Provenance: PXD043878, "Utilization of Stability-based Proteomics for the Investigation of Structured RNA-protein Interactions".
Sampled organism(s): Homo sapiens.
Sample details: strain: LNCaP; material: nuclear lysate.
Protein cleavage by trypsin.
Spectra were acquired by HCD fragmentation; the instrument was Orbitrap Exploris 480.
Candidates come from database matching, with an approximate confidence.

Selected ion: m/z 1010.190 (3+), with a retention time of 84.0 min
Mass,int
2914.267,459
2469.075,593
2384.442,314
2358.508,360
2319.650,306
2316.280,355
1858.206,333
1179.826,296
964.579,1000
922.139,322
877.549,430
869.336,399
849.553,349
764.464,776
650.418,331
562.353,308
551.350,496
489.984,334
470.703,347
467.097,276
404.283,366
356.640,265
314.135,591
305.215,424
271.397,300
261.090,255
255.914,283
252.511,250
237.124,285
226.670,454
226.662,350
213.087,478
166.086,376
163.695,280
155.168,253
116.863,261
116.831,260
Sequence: [+304.2071]-VFVGGLSPDTSEEQIK[+304.2071]EYFGAF
Probability correct: 0.90
Formula: C128[13C]14H212N26[15N]4O42
Matched intensity: 38%
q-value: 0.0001
Cleavage: one end was not made by the enzyme
Stretches of unproven order: P8-G20
Peak annotations:
b7 964.579
b5 764.464
internal PDT 314.135
b2 551.350
b6 877.549
tag ion 305.215
y1 166.086
b1 404.283
a6 849.553
b3 650.418
y2 237.124